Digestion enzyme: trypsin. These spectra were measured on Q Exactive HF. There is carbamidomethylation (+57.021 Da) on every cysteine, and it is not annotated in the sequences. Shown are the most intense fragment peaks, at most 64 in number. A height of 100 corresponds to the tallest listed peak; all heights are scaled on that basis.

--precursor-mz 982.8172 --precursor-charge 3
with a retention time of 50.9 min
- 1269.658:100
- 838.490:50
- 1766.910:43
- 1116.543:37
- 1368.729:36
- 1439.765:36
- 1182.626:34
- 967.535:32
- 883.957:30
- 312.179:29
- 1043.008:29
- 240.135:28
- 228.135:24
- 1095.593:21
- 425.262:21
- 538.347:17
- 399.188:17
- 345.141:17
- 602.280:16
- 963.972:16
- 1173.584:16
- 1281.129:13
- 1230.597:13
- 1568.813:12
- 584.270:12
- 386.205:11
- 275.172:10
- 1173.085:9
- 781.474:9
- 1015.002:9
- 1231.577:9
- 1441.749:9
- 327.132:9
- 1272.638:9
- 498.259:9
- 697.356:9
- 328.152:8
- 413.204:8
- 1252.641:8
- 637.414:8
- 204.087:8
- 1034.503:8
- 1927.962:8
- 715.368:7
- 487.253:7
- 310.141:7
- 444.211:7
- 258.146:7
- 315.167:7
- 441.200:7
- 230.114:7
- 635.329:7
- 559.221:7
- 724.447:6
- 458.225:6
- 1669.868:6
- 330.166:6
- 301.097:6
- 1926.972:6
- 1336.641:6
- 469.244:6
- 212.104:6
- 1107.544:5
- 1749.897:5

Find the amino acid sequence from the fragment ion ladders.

With a charge of 3+, the precursor at m/z 982.8172 amounts to 2945.430 Da as a neutral molecule.

y series, C-terminal residue first, counted from water plus a proton (19.018):
y2 312.179: +293.161 = a gap, perhaps H + R
y3 425.262: +113.083 = L/I
y4 538.347: +113.085 = L/I
y5 637.414: +99.067 = V
y6 724.447: +87.033 = S
y7 781.474: +57.027 = G
y8 838.490: +57.016 = G
y9 967.535: +129.045 = E
y10 1095.593: +128.058 = Q
y11 1182.626: +87.033 = S
y12 1269.658: +87.032 = S
y13 1368.729: +99.071 = V
y14 1439.765: +71.036 = A
y15 1568.813: +129.048 = E
y16 1669.868: +101.055 = T
y17 1766.910: +97.042 = P
Final y -> MH+: 1179.53 = an unassigned stretch

The b series is read from the N-terminus and starts from a proton (1.007):
b? 258.146: +257.139 = a gap, perhaps E + K, or R + T
b? 386.205: +128.059 = Q
b? 487.253: +101.048 = T
b? 602.280: +115.027 = D
b? 715.368: +113.088 = L/I

Given the precursor mass, the b ion at 715.368 and the y ion at 1766.910 break bonds that are 465.17 apart: an unassigned stretch

Together the steps give [257.139 Da]QTDL[465.17 Da]PTEAVSSQEGGSVLL[293.161 Da], with each open stretch written as its mass. L is written for L/I.

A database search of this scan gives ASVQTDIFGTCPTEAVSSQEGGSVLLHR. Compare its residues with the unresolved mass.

ASV accounts for the 257.139 gap (calc. 257.138).
FGTC(+57.02) accounts for the 465.17 gap (calc. 465.168).
HR accounts for the 293.161 gap (calc. 293.160).
Peptide mass: 2945.419 Da (calculated).

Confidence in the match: 99%
Ion assignments:
212.104  int. QT-H2O
228.135  int. VQ
230.114  int. QT
240.135  b3-H2O
258.146  b3
310.141  int. PTE-H2O
312.179  y2
315.167  int. SVQ
327.132  int. QTD-H2O
328.152  int. PTE
330.166  int. TDI
345.141  int. QTD
386.205  b4
399.188  int. PTEA
425.262  y3
444.211  int. VQTD
458.225  int. QTDI
469.244  b5-H2O
487.253  b5
498.259  int. PTEAV
538.347  y4
584.270  b6-H2O
602.280  b6
635.329  y12++
637.414  y5
697.356  b7-H2O
715.368  b7
724.447  y6
781.474  y7
838.490  y8
883.957  y17++
963.972  y18++
967.535  y9
1034.503  y20-NH3++
1043.008  y20++
1095.593  y10
1107.544  y21-H2O++
1116.543  y21++
1173.085  y22++
1173.584  y22++ iso1
1182.626  y11
1230.597  y23++
1252.641  y12-NH3
1269.658  y12
1281.129  y24++
1336.641  y25-NH3++
1368.729  y13
1439.765  y14
1568.813  y15
1669.868  y16
1749.897  y17-NH3
1766.910  y17